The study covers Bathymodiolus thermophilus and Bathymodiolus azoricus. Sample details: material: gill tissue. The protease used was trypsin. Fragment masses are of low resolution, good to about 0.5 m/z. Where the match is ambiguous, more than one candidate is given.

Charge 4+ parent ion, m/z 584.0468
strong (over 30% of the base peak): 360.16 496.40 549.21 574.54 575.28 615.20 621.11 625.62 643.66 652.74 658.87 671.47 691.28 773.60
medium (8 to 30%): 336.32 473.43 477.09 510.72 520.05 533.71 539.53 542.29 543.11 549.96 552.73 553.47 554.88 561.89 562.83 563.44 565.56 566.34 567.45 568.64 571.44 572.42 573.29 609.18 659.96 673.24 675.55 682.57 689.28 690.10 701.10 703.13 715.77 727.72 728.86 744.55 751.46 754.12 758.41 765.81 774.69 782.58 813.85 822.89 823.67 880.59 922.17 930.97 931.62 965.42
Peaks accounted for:
ion	m/z
y3	360.16
y4 or b4	473.43
b15^3	549.21
b10^2	565.56
y5	574.54
b11^2	609.18
y17^3 or b17^3	621.11
b14^2	773.60
b16^2	880.59
b17^2 or y17^2	930.97
Plausible peptides: {"MLIDIKDGKDSVDDVDTLANR": 0.99}
Modified residues: none
Monoisotopic mass: 2332.1580 Da
Precursor error: +0.0 ppm
Intensity explained: 28%
Precursor neutral mass: 2332.158 Da